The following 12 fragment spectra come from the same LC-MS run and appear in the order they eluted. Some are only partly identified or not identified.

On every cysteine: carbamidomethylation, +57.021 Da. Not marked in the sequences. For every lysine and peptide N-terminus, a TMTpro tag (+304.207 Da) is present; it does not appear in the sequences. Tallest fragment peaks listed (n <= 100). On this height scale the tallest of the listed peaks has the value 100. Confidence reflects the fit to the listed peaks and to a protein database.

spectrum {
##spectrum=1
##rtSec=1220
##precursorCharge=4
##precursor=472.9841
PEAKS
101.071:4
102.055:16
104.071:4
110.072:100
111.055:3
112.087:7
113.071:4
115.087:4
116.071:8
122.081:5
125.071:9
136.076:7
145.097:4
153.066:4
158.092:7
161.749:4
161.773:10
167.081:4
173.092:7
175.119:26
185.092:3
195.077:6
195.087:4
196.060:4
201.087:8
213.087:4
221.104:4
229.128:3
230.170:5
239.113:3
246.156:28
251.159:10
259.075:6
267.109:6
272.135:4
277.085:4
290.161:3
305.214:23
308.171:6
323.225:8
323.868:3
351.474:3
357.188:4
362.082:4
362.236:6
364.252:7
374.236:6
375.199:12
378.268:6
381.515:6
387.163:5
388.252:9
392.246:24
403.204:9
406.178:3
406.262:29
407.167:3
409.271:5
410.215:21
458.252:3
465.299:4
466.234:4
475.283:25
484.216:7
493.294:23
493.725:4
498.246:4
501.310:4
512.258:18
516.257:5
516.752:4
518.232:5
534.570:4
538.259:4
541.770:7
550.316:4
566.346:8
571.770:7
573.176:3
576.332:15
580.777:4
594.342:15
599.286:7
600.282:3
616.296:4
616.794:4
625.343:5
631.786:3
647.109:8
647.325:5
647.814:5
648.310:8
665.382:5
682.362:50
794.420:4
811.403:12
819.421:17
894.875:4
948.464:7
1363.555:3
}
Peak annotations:
175.119 → y1 +R
246.156 → y2 +A
375.199 → y3 +E
512.258 → y4 +H
625.343 → y5 +L
682.362 → y6 +G
819.421 → y7 +H
410.215 → y7 2+
948.464 → y8 +E
406.262 → b1 +T
493.294 → b2 +S
594.342 → b3 +T
665.382 → b4 +A
794.420 → b5 +E
158.092 → y1-NH3
229.128 → y2-NH3
357.188 → y3-H2O
475.283 → b2-H2O
576.332 → b3-H2O
378.268 → a1
465.299 → a2
566.346 → a3
145.097 → TA-CO internal
173.092 → TA internal
195.087 → HG internal
201.087 → AE internal
239.113 → EH-CO internal
259.075 → EM(ox)-H2O internal
267.109 → EH internal
277.085 → EM(ox) internal
308.171 → HGL internal
102.055 → imm. E
110.072 → imm. H
112.087 → imm. R-NH3
305.214 → intact tag
Hits:
- TSTAEM(ox)EHGLHEAR, almost certain, 99%
Error: +0.2 ppm
Backbone bonds with an ion: 13 of 13
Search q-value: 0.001

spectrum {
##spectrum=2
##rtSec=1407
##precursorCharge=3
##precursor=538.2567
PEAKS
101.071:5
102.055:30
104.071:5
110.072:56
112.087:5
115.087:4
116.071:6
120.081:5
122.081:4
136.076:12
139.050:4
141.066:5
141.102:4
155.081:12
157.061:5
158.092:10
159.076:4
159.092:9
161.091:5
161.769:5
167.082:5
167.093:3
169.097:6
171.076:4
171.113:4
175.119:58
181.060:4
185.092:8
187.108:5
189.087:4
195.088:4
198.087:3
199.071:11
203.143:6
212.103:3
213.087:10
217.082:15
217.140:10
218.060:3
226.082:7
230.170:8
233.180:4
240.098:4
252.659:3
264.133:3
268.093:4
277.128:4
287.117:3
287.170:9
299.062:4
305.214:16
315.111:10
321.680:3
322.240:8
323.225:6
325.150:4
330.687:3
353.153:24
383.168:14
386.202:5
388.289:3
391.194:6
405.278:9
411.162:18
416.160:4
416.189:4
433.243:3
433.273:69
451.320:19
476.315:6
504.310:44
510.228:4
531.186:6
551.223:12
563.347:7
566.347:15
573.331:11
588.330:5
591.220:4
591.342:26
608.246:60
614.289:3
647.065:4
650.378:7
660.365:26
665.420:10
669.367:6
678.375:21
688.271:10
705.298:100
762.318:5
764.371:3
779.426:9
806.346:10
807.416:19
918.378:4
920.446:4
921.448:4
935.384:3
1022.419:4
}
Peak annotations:
175.119 → y1 +R
391.194 → y3 +TD
551.223 → y4 +C
608.246 → y5 +G
705.298 → y6 +P
353.153 → y6 2+
806.346 → y7 +T
935.384 → y8 +E
1022.419 → y9 +S
433.273 → b1 +Q
504.310 → b2 +A
591.342 → b3 +S
678.375 → b4 +S
807.416 → b5 +E
158.092 → y1-NH3
591.220 → y5-NH3
688.271 → y6-NH3
573.331 → b3-H2O
660.365 → b4-H2O
405.278 → a1
476.315 → a2
563.347 → a3
650.378 → a4
779.426 → a5
141.066 → AS-H2O internal
155.081 → PG internal
159.076 → AS internal
189.087 → SE-CO internal
199.071 → SE-H2O internal
217.082 → SE internal
218.060 → GC internal
315.111 → PGC internal
416.160 → TPGC internal
531.186 → PGCTD internal
101.071 → imm. Q
102.055 → imm. E
112.087 → imm. R-NH3
305.214 → intact tag
Hits:
- QASSETPGCTDR, almost certain, 99%
Error: -0.0 ppm
Backbone bonds with an ion: 10 of 11
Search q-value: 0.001

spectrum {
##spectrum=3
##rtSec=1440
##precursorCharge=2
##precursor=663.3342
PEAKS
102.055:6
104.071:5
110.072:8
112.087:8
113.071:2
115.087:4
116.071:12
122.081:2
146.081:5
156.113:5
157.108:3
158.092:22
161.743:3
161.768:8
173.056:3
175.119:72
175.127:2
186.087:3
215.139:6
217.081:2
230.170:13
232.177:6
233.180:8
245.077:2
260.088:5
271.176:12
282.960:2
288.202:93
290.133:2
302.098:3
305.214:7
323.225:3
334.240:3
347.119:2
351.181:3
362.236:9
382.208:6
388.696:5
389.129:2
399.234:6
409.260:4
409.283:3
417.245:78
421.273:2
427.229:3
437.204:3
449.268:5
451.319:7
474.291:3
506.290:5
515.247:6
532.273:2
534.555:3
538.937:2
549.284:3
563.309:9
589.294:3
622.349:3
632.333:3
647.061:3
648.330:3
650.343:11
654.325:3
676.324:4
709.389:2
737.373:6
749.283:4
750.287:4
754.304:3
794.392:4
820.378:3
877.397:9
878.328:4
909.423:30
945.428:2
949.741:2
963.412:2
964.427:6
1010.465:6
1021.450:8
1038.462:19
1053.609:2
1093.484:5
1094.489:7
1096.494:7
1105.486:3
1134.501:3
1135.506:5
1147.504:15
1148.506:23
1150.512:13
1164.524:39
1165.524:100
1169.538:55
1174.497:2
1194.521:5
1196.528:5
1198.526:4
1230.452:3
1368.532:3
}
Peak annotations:
175.119 → y1 +R
288.202 → y2 +L
417.245 → y3 +E
532.273 → y4 +D
589.294 → y5 +G
676.324 → y6 +S
820.378 → y8 +GS
877.397 → y9 +G
964.427 → y10 +S
362.236 → b1 +G
449.268 → b2 +S
506.290 → b3 +G
563.309 → b4 +G
650.343 → b5 +S
737.373 → b6 +S
794.392 → b7 +G
909.423 → b8 +D
1038.462 → b9 +E
157.108 → y1-H2O
158.092 → y1-NH3
271.176 → y2-NH3
399.234 → y3-H2O
515.247 → y4-NH3
632.333 → b5-H2O
334.240 → a1
421.273 → a2
622.349 → a5
1010.465 → a9
654.325 → precursor-H2O 2+
173.056 → GD internal
217.081 → DE-CO internal
245.077 → DE internal
260.088 → SGD internal
302.098 → GDE internal
347.119 → SSGD internal
389.129 → SGDE internal
102.055 → imm. E
112.087 → imm. R-NH3
305.214 → intact tag
Hits:
- GSGGSSGDELR, almost certain, 99%
Error: -0.4 ppm
Backbone bonds with an ion: 10 of 10
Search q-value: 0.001

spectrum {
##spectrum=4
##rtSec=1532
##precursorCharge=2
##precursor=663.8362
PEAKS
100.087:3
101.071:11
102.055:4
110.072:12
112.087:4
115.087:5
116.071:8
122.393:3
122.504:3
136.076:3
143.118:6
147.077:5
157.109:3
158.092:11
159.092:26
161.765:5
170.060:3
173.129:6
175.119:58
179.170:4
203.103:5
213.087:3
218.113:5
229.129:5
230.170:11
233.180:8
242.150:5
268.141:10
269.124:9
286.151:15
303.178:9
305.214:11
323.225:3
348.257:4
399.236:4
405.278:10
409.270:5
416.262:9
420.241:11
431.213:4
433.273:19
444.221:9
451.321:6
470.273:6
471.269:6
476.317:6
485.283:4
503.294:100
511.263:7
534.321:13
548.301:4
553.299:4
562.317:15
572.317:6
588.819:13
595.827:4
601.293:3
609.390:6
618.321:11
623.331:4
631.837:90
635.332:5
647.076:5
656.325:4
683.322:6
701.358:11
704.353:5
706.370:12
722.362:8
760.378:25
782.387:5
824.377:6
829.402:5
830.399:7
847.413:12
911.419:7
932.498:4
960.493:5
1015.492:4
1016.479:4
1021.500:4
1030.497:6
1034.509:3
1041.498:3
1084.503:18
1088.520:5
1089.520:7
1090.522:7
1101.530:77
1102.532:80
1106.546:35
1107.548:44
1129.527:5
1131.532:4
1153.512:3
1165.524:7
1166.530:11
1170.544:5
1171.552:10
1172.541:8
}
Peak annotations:
175.119 → y1 +R
303.178 → y2 +Q
416.262 → y3 +L
503.294 → y4 +S
618.321 → y5 +D
433.273 → b1 +Q
562.317 → b2 +E
824.377 → b4 +M(ox)D
911.419 → b5 +S
157.109 → y1-H2O
158.092 → y1-NH3
286.151 → y2-NH3
399.236 → y3-NH3
485.283 → y4-H2O
601.293 → y5-NH3
701.358 → y6-CH4SO
830.399 → y7-CH4SO
760.378 → b4-CH4SO
847.413 → b5-CH4SO
960.493 → b6-CH4SO
405.278 → a1
534.321 → a2
631.837 → precursor-CH4SO 2+
101.071 → imm. Q
102.055 → imm. E
112.087 → imm. R-NH3
305.214 → intact tag
Hits:
- QEM(ox)DSLQR, almost certain, 99%
Error: +0.6 ppm
Backbone bonds with an ion: 7 of 7
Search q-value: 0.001

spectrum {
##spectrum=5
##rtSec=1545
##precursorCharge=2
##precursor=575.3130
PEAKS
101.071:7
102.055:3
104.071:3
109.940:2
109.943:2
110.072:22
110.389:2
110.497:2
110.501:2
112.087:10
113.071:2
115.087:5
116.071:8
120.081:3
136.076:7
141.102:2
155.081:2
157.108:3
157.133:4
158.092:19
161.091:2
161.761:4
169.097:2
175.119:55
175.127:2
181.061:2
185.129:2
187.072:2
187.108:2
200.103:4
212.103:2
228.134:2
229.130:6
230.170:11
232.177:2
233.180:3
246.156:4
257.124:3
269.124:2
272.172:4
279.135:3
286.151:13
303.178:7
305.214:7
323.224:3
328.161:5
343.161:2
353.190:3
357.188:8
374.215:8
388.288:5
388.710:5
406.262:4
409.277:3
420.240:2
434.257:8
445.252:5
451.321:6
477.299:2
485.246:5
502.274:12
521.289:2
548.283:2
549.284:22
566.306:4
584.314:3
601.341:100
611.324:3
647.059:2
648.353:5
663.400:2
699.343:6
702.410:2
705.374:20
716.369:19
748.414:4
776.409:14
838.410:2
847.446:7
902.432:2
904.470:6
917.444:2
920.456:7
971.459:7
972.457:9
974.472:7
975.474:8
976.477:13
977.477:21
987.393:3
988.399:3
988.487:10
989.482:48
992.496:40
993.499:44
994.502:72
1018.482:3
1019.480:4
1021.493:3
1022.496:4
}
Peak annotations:
175.119 → y1 +R
246.156 → y2 +A
303.178 → y3 +G
374.215 → y4 +A
445.252 → y5 +A
502.274 → y6 +G
601.341 → y7 +V
716.369 → y8 +D
434.257 → b1 +E
549.284 → b2 +D
648.353 → b3 +V
705.374 → b4 +G
776.409 → b5 +A
847.446 → b6 +A
904.470 → b7 +G
157.108 → y1-H2O
158.092 → y1-NH3
229.130 → y2-NH3
286.151 → y3-NH3
357.188 → y4-NH3
485.246 → y6-NH3
584.314 → y7-NH3
699.343 → y8-NH3
406.262 → a1
521.289 → a2
748.414 → a5
566.306 → precursor-H2O 2+
200.103 → GAA internal
228.134 → VGA internal
257.124 → GAAG internal
343.161 → DVGA internal
102.055 → imm. E
112.087 → imm. R-NH3
305.214 → intact tag
Hits:
- EDVGAAGAR, almost certain, 99%
Error: +0.4 ppm
Backbone bonds with an ion: 8 of 8
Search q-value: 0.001

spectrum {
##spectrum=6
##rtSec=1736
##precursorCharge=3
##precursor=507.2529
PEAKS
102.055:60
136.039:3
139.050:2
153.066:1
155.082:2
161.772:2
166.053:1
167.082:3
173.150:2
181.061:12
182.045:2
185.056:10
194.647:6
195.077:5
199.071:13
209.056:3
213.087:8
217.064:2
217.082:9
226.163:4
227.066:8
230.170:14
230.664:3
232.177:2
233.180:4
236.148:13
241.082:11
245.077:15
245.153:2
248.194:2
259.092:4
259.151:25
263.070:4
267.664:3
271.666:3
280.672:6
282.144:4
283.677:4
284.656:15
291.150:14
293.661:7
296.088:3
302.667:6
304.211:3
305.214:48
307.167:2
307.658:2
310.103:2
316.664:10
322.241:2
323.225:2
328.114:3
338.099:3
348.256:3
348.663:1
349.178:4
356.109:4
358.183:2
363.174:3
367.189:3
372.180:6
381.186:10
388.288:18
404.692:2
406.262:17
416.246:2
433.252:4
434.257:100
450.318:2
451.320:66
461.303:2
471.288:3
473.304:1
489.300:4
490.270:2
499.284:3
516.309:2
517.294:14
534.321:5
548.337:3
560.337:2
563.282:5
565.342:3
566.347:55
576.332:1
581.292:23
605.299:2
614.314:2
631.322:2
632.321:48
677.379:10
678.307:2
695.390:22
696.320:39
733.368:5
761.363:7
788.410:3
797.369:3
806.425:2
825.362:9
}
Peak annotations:
451.320 → y1 +K
226.163 → y1 2+
566.347 → y2 +D
283.677 → y2 2+
695.390 → y3 +E
434.257 → b1 +E
581.292 → b2 +M(ox)
696.320 → b3 +D
825.362 → b4 +E
548.337 → y2-H2O
677.379 → y3-H2O
806.425 → y4-H2O
517.294 → b2-CH4SO
563.282 → b2-H2O
632.321 → b3-CH4SO
678.307 → b3-H2O
761.363 → b4-CH4SO
406.262 → a1
797.369 → a4
102.055 → imm. E
305.214 → intact tag
Hits:
- EM(ox)DEEDK, almost certain, 99%
Error: -0.0 ppm
Backbone bonds with an ion: 6 of 6
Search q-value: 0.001

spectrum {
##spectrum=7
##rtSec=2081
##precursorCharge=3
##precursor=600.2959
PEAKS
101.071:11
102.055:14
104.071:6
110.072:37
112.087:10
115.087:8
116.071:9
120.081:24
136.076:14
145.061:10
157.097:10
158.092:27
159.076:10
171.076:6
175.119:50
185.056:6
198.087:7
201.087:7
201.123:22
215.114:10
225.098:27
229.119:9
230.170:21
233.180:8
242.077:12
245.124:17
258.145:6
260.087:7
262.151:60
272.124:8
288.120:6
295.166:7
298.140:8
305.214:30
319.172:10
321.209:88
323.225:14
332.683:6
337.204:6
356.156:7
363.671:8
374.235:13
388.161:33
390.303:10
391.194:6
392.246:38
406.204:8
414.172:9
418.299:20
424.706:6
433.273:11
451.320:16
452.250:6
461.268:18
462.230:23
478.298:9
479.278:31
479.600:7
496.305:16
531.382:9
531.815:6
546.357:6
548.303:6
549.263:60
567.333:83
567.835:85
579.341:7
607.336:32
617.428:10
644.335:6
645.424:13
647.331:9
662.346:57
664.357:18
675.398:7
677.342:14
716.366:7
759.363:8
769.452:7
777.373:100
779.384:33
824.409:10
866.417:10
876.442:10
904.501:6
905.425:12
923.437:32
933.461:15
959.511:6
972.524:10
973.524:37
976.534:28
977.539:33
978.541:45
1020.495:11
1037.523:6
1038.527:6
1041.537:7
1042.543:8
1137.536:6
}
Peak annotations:
175.119 → y1 +R
262.151 → y2 +S
391.194 → y3 +E
462.230 → y4 +A
549.263 → y5 +S
662.346 → y6 +L
777.373 → y7 +D
876.442 → y8 +V
933.461 → y9 +G
1020.495 → y10 +S
392.246 → b1 +S
479.278 → b2 +S
607.336 → b3 +Q
664.357 → b4 +G
779.384 → b5 +D
866.417 → b6 +S
923.437 → b7 +G
1137.536 → b9 +VD
158.092 → y1-NH3
245.124 → y2-NH3
644.335 → y6-H2O
759.363 → y7-H2O
461.268 → b2-H2O
647.331 → b4-NH3
905.425 → b7-H2O
579.341 → a3
242.077 → GDS-H2O internal
260.087 → GDS internal
272.124 → GVD internal
288.120 → SAE internal
101.071 → imm. Q
102.055 → imm. E
112.087 → imm. R-NH3
305.214 → intact tag
Hits:
- SSQGDSGVDLSAESR, almost certain, 99%
Error: -0.4 ppm
Backbone bonds with an ion: 14 of 14
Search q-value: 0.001

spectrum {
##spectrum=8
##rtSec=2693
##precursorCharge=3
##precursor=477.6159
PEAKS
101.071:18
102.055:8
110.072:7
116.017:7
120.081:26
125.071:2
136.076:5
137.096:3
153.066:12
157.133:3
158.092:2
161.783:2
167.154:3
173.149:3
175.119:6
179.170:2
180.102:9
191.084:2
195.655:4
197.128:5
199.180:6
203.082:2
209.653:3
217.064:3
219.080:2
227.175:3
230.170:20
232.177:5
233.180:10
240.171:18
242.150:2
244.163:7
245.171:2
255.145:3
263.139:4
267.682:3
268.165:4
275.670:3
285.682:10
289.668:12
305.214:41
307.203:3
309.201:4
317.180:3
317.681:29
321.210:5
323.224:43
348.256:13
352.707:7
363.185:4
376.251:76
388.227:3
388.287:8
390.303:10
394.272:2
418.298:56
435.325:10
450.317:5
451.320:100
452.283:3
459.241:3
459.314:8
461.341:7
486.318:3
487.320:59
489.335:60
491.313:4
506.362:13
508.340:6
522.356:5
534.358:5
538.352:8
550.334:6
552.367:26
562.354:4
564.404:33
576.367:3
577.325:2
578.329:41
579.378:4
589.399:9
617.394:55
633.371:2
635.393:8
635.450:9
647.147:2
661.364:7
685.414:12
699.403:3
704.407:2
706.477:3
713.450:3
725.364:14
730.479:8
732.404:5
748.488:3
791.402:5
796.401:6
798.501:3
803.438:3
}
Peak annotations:
451.320 → y1 +K
564.404 → y2 +L
706.477 → y4 +AA
418.298 → b1 +L
578.329 → b2 +C
725.364 → b3 +M(ox)
796.401 → b4 +A
661.364 → b3-CH4SO
732.404 → b4-CH4SO
803.438 → b5-CH4SO
390.303 → a1
550.334 → a2
305.214 → intact tag
Hits:
- LCM(ox)AALK, almost certain, 99%
Error: -1.6 ppm
Backbone bonds with an ion: 6 of 6
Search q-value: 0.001

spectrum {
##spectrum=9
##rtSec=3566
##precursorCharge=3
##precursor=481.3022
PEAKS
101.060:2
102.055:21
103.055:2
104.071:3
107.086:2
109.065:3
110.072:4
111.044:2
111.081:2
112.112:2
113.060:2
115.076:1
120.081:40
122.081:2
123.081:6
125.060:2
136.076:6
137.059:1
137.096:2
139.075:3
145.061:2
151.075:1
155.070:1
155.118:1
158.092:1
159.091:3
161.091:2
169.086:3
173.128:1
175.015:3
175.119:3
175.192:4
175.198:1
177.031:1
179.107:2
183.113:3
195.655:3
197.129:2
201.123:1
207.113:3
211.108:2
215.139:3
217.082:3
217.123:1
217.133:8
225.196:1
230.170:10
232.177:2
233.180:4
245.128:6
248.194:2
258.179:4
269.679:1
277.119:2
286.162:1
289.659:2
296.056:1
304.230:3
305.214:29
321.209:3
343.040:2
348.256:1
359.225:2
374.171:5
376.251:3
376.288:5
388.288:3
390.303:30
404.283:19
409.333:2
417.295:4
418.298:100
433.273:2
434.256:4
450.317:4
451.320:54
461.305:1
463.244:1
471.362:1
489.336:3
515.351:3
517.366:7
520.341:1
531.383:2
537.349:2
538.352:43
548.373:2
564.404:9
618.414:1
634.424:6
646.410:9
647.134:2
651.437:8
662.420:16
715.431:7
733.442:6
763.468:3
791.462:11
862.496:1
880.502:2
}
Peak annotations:
451.320 → y1 +K
538.352 → y2 +S
269.679 → y2 2+
651.437 → y3 +I
418.298 → b1 +I
515.351 → b2 +P
662.420 → b3 +F
791.462 → b4 +E
520.341 → y2-H2O
390.303 → a1
634.424 → a3
763.468 → a4
173.128 → IS-CO internal
183.113 → IS-H2O internal
201.123 → IS internal
217.133 → PF-CO internal
245.128 → PF internal
277.119 → FE internal
374.171 → PFE internal
102.055 → imm. E
120.081 → imm. F
305.214 → intact tag
Hits:
- IPFEISK, highly likely, 95%
Error: +0.7 ppm
Backbone bonds with an ion: 6 of 6
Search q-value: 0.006

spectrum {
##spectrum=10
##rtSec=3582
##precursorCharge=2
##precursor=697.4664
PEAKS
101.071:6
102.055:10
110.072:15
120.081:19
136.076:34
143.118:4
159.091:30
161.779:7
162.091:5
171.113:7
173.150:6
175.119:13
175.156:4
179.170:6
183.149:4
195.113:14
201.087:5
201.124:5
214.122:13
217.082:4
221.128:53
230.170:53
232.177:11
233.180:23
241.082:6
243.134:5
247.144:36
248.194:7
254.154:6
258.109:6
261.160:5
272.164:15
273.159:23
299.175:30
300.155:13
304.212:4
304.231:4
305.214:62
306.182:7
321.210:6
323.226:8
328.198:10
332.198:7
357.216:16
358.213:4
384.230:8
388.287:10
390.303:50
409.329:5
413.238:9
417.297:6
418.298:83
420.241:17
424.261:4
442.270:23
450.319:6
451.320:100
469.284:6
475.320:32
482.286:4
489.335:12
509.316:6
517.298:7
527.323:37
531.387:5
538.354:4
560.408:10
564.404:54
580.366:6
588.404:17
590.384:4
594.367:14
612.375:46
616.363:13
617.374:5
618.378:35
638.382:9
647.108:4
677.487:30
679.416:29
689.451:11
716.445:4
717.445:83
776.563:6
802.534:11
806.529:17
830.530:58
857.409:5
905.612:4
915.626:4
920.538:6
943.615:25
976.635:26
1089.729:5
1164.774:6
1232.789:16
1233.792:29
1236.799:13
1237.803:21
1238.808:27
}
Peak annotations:
451.320 → y1 +K
564.404 → y2 +I
677.487 → y3 +I
806.529 → y4 +E
976.635 → y6 +GI
418.298 → b1 +I
475.320 → b2 +G
588.404 → b3 +I
717.445 → b4 +E
830.530 → b5 +I
943.615 → b6 +I
390.303 → a1
560.408 → a3
689.451 → a4
802.534 → a5
300.155 → GIE internal
413.238 → GIEI internal
102.055 → imm. E
305.214 → intact tag
Hits:
- IGIEIIK, more likely than not, 75%

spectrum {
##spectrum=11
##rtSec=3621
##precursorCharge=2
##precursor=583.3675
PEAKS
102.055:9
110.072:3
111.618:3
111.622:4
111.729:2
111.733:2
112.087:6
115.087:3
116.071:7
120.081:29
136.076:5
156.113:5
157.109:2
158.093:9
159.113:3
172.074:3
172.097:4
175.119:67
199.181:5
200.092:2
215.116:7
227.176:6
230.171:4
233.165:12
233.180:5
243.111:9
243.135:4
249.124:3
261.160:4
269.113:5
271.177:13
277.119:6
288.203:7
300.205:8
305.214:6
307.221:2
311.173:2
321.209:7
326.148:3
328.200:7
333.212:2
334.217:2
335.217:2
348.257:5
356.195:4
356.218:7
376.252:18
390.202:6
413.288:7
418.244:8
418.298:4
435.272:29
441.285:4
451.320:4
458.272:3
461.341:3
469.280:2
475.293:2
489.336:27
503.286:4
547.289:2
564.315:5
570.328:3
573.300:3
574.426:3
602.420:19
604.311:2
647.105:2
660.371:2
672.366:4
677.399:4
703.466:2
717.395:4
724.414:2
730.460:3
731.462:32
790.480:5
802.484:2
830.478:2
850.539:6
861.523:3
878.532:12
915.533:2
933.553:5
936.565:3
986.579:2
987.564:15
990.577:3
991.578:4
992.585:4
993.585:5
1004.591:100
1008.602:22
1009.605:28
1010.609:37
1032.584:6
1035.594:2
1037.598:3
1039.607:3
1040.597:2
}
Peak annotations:
175.119 → y1 +R
288.203 → y2 +I
435.272 → y3 +F
564.315 → y4 +E
677.399 → y5 +I
790.480 → y6 +L
376.252 → b1 +A
489.336 → b2 +L
602.420 → b3 +I
731.462 → b4 +E
878.532 → b5 +F
157.109 → y1-H2O
158.093 → y1-NH3
271.177 → y2-NH3
418.244 → y3-NH3
547.289 → y4-NH3
660.371 → y5-NH3
348.257 → a1
461.341 → a2
574.426 → a3
703.466 → a4
850.539 → a5
356.218 → LIE internal
390.202 → IEF internal
503.286 → LIEF internal
102.055 → imm. E
112.087 → imm. R-NH3
120.081 → imm. F
305.214 → intact tag
Hits:
- ALIEFIR, highly likely, 95%
Error: +1.1 ppm
Backbone bonds with an ion: 6 of 6

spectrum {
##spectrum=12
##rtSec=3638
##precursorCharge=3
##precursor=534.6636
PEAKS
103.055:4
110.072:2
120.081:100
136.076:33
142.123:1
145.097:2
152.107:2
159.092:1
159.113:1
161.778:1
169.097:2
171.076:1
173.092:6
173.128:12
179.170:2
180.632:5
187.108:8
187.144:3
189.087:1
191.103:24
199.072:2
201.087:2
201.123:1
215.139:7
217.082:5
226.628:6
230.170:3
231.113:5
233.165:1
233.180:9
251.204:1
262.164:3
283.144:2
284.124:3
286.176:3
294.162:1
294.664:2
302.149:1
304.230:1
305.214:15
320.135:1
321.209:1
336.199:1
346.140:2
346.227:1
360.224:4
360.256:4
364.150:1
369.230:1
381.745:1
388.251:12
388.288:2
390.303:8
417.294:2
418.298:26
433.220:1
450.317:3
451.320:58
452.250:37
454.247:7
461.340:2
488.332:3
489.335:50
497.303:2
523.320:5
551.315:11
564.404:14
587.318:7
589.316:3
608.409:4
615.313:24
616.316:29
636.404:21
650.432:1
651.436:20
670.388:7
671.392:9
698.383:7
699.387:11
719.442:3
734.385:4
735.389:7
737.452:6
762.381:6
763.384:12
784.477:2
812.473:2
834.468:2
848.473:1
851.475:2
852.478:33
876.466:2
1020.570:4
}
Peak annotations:
451.320 → y1 +K
564.404 → y2 +I
651.436 → y3 +S
418.298 → b1 +L
489.335 → b2 +A
636.404 → b3 +F
737.452 → b4 +T
852.478 → b5 +D
719.442 → b4-H2O
834.468 → b5-H2O
1020.570 → b7-H2O
390.303 → a1
461.340 → a2
608.409 → a3
159.113 → VS-CO internal
169.097 → VS-H2O internal
173.128 → SI-CO internal
187.108 → VS internal
189.087 → TD-CO internal
199.072 → TD-H2O internal
201.123 → SI internal
217.082 → TD internal
346.140 → FTD-H2O internal
364.150 → FTD internal
120.081 → imm. F
305.214 → intact tag
Hits:
- LAFTDVSIK, almost certain, 99%
Error: +0.3 ppm
Backbone bonds with an ion: 8 of 8
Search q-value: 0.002

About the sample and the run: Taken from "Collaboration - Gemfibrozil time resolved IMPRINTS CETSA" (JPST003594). This sample is of Homo sapiens origin. The sample: strain: PC3; fraction: 17. Proteins were cut into peptides with trypsin. Peptides were fragmented with HCD and the spectra were recorded on Q Exactive.